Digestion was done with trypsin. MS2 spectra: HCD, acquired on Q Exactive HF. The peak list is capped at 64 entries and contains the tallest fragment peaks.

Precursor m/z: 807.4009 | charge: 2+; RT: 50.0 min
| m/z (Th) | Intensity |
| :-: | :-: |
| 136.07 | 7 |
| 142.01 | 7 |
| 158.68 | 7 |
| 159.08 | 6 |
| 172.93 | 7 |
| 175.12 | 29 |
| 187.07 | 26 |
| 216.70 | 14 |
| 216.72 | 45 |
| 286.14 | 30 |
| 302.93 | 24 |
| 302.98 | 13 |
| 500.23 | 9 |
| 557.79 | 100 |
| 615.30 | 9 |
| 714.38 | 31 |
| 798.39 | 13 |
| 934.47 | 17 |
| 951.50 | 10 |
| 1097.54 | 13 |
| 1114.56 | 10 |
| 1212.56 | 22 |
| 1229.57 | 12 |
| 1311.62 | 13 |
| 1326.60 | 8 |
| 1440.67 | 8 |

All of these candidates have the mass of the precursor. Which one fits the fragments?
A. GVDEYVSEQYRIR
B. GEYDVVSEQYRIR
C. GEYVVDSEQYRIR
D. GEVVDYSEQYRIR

It is D, GEVVDYSEQYRIR. Matching the b and y ions to the spectrum gives 3 for A, 5 for B, 5 for C and 11 for D.

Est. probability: 0.99
Peak labels: 136.07 imm(Y); 159.08 a2; 175.12 y1; 187.07 b2; 286.14 b3; 500.23 b5; 557.79 y8^2; 615.30 y9^2; 714.38 y11^2; 798.39 parent-H2O^2; 934.47 y7-NH3; 951.50 y7; 1097.54 y8-NH3; 1114.56 y8; 1212.56 y9-NH3; 1229.57 y9; 1311.62 y10-NH3; 1326.60 b11